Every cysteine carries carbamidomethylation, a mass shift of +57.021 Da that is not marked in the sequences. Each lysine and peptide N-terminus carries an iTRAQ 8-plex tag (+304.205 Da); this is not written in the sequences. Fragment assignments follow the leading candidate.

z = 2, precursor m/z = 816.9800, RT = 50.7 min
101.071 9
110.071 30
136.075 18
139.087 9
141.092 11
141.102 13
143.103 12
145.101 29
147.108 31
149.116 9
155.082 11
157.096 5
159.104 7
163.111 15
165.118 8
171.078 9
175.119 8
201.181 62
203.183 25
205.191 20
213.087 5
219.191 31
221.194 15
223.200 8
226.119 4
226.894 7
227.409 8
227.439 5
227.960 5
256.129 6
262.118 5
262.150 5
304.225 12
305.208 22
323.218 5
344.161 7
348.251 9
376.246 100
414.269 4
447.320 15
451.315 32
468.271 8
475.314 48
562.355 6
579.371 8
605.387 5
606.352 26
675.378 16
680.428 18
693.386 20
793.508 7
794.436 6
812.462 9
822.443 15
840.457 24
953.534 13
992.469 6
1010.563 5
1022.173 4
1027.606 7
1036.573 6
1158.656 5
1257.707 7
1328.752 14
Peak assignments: {"immonium Q": 101.071, "intact tag": 305.208, "a1": 348.251, "b1": 376.246, "a2": 447.320, "y1": 451.315, "b2": 475.314, "y2": 579.371, "b3": 606.352, "b4-H2O": 675.378, "y3": 680.428, "b4": 693.386, "y4": 793.508, "a5": 812.462, "b5-H2O": 822.443, "b5": 840.457, "b6": 953.534, "y6-NH3": 1010.563, "y6": 1027.606, "b7-H2O": 1036.573, "y7": 1158.656, "y8": 1257.707}
Likeliest peptide: AVMSFLTQK (prob. 99%)
Elemental formula: C60[13C]14H125N17[15N]2O19S
Error: -4.6 ppm
Observed mass: 1631.945 Da
Order not fixed by the main ion series: none

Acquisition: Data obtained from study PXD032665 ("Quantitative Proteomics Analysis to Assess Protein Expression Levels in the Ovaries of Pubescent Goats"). The sample was obtained from Capra hircus. Sample details: strain: Anhui white goat; material: ovary; itraq mix: prepubertal and pubertal ovaries. Digested with trypsin. Instrument for these spectra: Q Exactive HF.